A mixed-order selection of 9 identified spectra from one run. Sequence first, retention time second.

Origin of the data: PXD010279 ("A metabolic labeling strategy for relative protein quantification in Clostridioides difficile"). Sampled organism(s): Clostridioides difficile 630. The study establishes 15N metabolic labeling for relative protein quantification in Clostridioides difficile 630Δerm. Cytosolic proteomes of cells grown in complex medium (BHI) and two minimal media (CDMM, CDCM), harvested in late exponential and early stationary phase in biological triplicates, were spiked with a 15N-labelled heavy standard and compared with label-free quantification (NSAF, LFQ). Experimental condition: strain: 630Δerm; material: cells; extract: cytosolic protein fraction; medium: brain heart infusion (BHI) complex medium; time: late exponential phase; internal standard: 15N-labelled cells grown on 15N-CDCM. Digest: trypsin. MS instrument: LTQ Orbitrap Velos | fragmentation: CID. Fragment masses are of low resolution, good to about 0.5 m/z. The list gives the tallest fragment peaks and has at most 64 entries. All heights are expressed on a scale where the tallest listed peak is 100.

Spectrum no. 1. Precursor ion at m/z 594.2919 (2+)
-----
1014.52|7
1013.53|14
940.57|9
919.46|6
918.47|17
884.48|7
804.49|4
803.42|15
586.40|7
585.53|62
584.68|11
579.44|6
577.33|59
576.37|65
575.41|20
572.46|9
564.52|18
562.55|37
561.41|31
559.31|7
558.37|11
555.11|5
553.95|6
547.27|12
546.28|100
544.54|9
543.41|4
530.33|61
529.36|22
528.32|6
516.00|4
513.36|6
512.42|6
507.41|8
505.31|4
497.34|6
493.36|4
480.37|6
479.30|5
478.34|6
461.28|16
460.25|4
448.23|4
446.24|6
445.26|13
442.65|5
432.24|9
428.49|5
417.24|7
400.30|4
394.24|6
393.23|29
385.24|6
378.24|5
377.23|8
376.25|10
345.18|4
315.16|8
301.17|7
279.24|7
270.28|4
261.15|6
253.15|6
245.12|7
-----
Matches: {"IRDTSSSHER": "high, 95%"}
Fragment annotation:
y4 528.32
y7 +TSS 803.42
y8 +D 918.47
b2 +IR 270.28
b3 +D 385.24
b8 884.48
b9 +E 1013.53
y7-H2O(2+) 393.23
b2-NH3 253.15
parent-H2O(2+) 585.53
y7 13C 804.49
y8 13C 919.46
b9 13C 1014.52
RT (min): 16.2

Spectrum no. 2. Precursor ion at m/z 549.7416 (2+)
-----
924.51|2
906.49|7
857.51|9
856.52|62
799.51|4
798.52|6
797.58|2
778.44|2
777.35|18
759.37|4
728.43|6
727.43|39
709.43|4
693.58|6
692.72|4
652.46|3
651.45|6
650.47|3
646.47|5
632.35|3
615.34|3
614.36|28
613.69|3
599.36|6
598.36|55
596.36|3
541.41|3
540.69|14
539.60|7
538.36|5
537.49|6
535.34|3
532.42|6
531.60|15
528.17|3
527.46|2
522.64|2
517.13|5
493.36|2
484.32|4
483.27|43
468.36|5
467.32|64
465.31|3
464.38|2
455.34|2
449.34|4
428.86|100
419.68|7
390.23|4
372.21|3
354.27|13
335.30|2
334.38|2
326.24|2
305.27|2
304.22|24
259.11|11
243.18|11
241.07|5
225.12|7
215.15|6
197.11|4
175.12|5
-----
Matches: {"ELEEMYER": "very high, 99%"}
Fragment annotation:
y1 +R 175.12
y2 +E 304.22
y3 +Y 467.32
y4 +M 598.36
y5 +E 727.43
y6 +E 856.52
y6(2+) 428.86
b2 +EL 243.18
b3 +E 372.21
b5 +EM 632.35
b7 +YE 924.51
y3-H2O 449.34
y5-H2O 709.43
b2-H2O 225.12
b3-H2O 354.27
b4-H2O 483.27
b5-H2O 614.36
b6-H2O 777.35
b7-H2O 906.49
a2 215.15
parent-H2O(2+) 540.69
y3 13C 468.36
b4-H2O 13C 484.32
y4 13C 599.36
b5-H2O 13C 615.34
y5 13C 728.43
b6-H2O 13C 778.44
y6 13C 857.51
RT (min): 38.6

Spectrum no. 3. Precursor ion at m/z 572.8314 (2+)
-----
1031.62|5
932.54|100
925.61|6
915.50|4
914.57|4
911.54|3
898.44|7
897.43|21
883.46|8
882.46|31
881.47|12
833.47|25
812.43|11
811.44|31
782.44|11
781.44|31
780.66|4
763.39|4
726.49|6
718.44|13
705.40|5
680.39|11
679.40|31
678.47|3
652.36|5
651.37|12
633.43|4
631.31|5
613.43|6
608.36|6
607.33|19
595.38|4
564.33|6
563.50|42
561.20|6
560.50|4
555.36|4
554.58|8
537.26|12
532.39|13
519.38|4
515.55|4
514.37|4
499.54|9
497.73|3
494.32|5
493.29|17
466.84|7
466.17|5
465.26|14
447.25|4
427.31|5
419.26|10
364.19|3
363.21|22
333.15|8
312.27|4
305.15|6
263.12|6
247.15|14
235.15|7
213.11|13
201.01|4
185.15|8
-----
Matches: {"IVVDSVLNASK": "very high, 99%"}
Fragment annotation:
y3 +ASK 305.15
y4 +N 419.26
y5 +L 532.39
y6 +V 631.31
y7 +S 718.44
y8 +D 833.47
y9 +V 932.54
y9(2+) 466.84
y10 +V 1031.62
b2 +IV 213.11
b3 +V 312.27
b4 +D 427.31
b7 +SVL 726.49
b9 +NA 911.54
y9-H2O 914.57
y9-NH3 915.50
b6-H2O 595.38
a2 185.15
parent-H2O(2+) 563.50
RT (min): 46.5

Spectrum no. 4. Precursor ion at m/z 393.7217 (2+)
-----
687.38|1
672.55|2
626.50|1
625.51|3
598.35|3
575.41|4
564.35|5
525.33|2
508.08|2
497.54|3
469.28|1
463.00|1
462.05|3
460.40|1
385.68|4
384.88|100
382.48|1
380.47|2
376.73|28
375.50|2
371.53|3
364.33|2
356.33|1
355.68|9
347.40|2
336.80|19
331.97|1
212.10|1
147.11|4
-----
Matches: {"NPDITVK": "very high, 98%"}
Fragment annotation:
y1 +K 147.11
y5 575.41
y6(2+) +P 336.80
parent-H2O(2+) 384.88
RT (min): 22.7

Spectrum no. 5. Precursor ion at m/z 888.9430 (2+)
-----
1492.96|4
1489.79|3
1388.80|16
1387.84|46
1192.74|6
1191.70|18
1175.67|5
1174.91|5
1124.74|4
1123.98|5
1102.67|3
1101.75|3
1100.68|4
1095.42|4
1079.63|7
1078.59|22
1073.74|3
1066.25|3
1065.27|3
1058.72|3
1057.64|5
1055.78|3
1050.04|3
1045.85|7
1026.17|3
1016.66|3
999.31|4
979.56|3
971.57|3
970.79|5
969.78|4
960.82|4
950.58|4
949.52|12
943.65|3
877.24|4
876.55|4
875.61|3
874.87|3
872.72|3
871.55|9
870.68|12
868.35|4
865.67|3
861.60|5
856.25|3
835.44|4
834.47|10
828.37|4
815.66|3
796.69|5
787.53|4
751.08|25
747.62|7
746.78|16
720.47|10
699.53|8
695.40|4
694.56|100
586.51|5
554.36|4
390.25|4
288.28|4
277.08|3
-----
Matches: {"FEIPVIEDNPYGDLR": "very high, 99%"}
Fragment annotation:
y2 +LR 288.28
y6 720.47
y7 +N 834.47
y8 +D 949.52
y9 +E 1078.59
y10 +I 1191.70
y12 +PV 1387.84
y12(2+) 694.56
y13(2+) +I 751.08
y14(2+) +E 815.66
b2 +FE 277.08
b3 +I 390.25
b5 +PV 586.51
b6 +I 699.53
b8 +ED 943.65
b9 +N 1057.64
b13 1489.79
y7 13C 835.44
y8 13C 950.58
b9 13C 1058.72
y9 13C 1079.63
y10 13C 1192.74
y12 13C 1388.80
RT (min): 75.2

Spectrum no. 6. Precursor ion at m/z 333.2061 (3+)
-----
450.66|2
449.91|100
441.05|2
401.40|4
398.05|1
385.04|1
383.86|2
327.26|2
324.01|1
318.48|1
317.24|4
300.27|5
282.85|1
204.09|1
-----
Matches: {"VPKENLLGK": "very high, 99%"}
Fragment annotation:
y3 +LGK 317.24
y7(2+) 401.40
y8(2+) +P 449.91
RT (min): 28.2

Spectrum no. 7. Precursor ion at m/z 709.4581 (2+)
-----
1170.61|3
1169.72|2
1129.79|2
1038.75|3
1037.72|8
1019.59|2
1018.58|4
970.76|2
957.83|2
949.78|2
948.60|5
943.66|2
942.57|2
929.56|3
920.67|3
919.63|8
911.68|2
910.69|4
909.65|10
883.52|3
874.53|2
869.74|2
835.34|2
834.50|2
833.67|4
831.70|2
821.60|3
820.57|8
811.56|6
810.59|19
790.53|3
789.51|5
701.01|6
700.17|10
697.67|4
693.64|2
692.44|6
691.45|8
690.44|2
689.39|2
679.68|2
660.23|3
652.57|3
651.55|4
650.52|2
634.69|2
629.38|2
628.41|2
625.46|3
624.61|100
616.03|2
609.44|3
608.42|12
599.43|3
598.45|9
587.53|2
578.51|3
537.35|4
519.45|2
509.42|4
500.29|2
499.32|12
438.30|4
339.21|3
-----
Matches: {"VAPIQVVIVPIAAK": "very high, 99%"}
Fragment annotation:
y5 499.32
y6 +V 598.45
y8 +VI 810.59
y9 +V 909.65
y10 +Q 1037.72
y10(2+) 519.45
y12(2+) +PI 624.61
b5 509.42
b6 +V 608.42
b8 +VI 820.57
b9 +V 919.63
b11 +PI 1129.79
b7-H2O 689.39
parent-H2O(2+) 700.17
y5 13C 500.29
y6 13C 599.43
b6 13C 609.44
y8 13C 811.56
b8 13C 821.60
y9 13C 910.69
b9 13C 920.67
y10 13C 1038.75
RT (min): 63.7

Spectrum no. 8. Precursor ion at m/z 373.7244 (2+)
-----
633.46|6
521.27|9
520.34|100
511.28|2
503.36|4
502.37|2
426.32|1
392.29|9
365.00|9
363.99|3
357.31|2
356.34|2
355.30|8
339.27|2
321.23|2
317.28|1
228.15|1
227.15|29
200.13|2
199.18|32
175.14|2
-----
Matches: {"IIQASSK": "very high, 99%"}
Fragment annotation:
y3 +SSK 321.23
y4 +A 392.29
y5 +Q 520.34
y6 +I 633.46
b2 +II 227.15
b3 +Q 355.30
b4 +A 426.32
y5-NH3 503.36
a2 199.18
parent-H2O(2+) 365.00
b3 13C 356.34
y5 13C 521.27
RT (min): 11.9

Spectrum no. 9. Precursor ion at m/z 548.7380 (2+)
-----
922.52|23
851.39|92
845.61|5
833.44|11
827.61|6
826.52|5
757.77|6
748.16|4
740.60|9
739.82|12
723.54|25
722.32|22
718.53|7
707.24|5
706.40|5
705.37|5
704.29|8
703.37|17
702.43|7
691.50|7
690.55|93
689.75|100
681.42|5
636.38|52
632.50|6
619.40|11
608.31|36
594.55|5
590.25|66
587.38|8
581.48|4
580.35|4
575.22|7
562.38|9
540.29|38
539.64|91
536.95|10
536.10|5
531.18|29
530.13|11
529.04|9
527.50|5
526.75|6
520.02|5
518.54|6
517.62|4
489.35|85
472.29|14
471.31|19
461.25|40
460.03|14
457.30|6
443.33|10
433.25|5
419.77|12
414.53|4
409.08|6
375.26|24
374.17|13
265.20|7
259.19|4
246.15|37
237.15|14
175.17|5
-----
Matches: {"(-17.03)-QFDSFNEAR": "very high, 99%"}
Fragment annotation:
y1 +R 175.17
y2 +A 246.15
y3 +E 375.26
y4 +N 489.35
y5 +F 636.38
y6 +S 723.54
y7(2+) +D 419.77
b2 +(-17.03)-QF 259.19
b3 +D 374.17
b4 +S 461.25
b5 +F 608.31
b6 +N 722.32
b7 +E 851.39
b8 +A 922.52
y4-H2O 471.31
y5-NH3 619.40
b5-H2O 590.25
b7-H2O 833.44
a4 433.25
a5 580.35
parent-H2O(2+) 539.64
RT (min): 57.3